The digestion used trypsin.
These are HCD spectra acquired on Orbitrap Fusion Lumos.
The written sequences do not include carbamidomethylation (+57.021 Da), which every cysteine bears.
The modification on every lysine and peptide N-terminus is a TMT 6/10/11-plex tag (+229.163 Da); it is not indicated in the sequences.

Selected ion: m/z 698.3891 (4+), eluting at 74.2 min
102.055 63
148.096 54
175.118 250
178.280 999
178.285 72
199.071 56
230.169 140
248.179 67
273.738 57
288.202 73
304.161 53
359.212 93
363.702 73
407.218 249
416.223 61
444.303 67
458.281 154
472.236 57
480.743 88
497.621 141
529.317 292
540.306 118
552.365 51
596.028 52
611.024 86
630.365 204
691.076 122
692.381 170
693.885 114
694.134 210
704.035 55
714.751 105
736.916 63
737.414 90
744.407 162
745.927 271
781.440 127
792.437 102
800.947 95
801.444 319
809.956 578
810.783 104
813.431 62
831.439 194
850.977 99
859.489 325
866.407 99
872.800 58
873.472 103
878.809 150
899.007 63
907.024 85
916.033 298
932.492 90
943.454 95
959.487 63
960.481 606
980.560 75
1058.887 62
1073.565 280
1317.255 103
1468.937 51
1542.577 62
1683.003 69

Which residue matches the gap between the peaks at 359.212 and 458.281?
The peaks are 99.069 apart, matching valine (V) with residue mass 99.068.

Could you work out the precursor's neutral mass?
Mass (neutral) 2789.527 Da, computed as (m/z − 1.00728) × 4.

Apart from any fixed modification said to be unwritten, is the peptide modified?
Nope.

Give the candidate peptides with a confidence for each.
1. EVATNSELVQSGKSEISELRR: 99%

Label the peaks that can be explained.
960.481 -> b7; 809.956 -> y12++; 859.489 -> y13++; 801.444 -> y12-NH3++; 916.033 -> y14++; 529.317 -> b3; 1073.565 -> b8; 745.927 -> y11++; 175.118 -> y1; 694.134 -> parent-NH3++++; 630.365 -> b4; 831.439 -> b6; 744.407 -> b5; 458.281 -> b2; 497.621 -> y11+++; 230.169 -> whole tag; 540.306 -> y12+++; 693.885 -> parent-H2O++++; 850.977 -> y13-NH3++; 800.947 -> y12-H2O++; 943.454 -> b7-NH3; 359.212 -> b1; 932.492 -> a7; 737.414 -> y11-NH3++; 611.024 -> y14+++; 907.024 -> y14-H2O++; 980.560 -> y15++; 444.303 -> y3; 102.055 -> imm. E; 736.916 -> y11-H2O++; 813.431 -> b6-H2O

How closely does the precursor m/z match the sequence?
Error in ppm: -0.6 (calculated m/z 698.3895).

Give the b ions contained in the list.
b1, b2, b3, b4, b5, b6, b7 and b8.

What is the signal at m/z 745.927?
Peak at m/z 745.927, assigned y11++: the last 11 residues (SGKSEISELRR), charge 2+.